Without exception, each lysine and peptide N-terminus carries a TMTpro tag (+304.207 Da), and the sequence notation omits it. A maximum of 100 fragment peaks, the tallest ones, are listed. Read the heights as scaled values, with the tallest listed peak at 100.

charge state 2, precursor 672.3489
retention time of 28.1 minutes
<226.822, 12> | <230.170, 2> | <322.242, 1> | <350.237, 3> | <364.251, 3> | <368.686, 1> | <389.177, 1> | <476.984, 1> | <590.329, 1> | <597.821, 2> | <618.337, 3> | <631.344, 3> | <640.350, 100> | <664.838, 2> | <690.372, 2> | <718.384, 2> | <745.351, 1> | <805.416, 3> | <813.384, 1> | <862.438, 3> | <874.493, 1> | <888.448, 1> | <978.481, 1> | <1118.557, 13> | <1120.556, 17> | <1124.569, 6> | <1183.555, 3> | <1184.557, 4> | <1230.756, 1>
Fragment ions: precursor-CH4SO^2+ 640.350, a1 364.251, y8 805.416, b4-CH4SO 690.372, y7 718.384, b6-CH4SO 874.493, y4-NH3 389.177, y9-CH4SO 888.448, y6 590.329
Top candidate: SM(+15.99)SQLASGSR
Estimated confidence: 90%
Elemental formula: C47[13C]7H95N15[15N]2O20S
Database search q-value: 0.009
Residues whose order the peaks leave open: S1-M2, L5-R10

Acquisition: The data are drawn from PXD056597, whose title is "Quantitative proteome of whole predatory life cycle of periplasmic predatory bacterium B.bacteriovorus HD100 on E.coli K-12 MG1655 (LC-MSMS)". The sample was obtained from Bdellovibrio bacteriovorus HD100. enzyme=trypsin. Tandem mass spectra were obtained on Orbitrap Fusion Lumos.